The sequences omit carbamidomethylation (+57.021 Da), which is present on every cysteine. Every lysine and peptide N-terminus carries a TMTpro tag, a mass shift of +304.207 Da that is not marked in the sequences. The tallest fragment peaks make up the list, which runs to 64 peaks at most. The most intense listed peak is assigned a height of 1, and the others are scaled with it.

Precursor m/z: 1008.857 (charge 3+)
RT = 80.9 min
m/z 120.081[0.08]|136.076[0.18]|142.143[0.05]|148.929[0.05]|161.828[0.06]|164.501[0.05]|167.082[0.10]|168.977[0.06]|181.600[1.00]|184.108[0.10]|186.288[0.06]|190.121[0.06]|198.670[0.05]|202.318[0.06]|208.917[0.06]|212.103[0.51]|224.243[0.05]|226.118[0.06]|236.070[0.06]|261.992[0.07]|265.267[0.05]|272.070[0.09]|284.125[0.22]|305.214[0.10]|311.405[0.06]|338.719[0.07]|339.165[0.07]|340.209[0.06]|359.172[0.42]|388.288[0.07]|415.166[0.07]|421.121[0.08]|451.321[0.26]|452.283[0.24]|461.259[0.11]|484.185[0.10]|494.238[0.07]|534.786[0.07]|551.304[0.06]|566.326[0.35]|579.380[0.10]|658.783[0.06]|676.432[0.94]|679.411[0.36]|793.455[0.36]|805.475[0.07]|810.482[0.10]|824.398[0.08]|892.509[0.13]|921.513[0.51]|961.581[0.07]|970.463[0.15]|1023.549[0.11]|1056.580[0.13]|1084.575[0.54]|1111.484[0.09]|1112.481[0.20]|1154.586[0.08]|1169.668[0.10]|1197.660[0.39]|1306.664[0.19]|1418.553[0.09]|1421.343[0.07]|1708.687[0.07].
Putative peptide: FNLNQYLPNFYPADMSEPQK [near certain, 99%]
Formula: C127[13C]14H208N28[15N]4O39S | Bond coverage: 14 of 19 | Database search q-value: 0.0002 | From protein: FAT atypical cadherin 1 (Fat1, A0A1L1SQU7) | Location: 4541-4560 | Taxon: Mus musculus | Neutral mass: 3023.549 Da | Order not fixed by the main ion series: P8-Y11, P12-D14
Ions assigned:
120.081: imm F
136.076: imm Y
184.108: int. PN-CO
212.103: int. PN
226.118: int. PQ
284.125: int. PAD
305.214: cleaved tag
338.719: y3(2+)
359.172: int. PNF
415.166: int. PADM
451.321: y1
452.283: b1
566.326: b2
579.380: y2
676.432: y3
679.411: b3
793.455: b4
805.475: y4
892.509: y5
921.513: b5
1023.549: y6
1056.580: a6
1084.575: b6
1169.668: a7
1197.660: b7
1306.664: y9

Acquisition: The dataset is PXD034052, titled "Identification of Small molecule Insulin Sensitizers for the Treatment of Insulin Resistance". The sample material stems from Mus musculus. The study develops a luminescence-based high-throughput assay for GLUT4 translocation and identifies a small-molecule insulin sensitizer that acts through Unc119 proteins, independently of PPAR. Proteomics samples were TMTpro 16-plex labelled, pooled and fractionated, so each run holds a mix of conditions. Sample conditions: multiplex: pooled TMTpro-16plex channels of mixed experimental conditions. The enzyme used for digestion was trypsin. Spectra from Orbitrap Eclipse, fragmentation method HCD.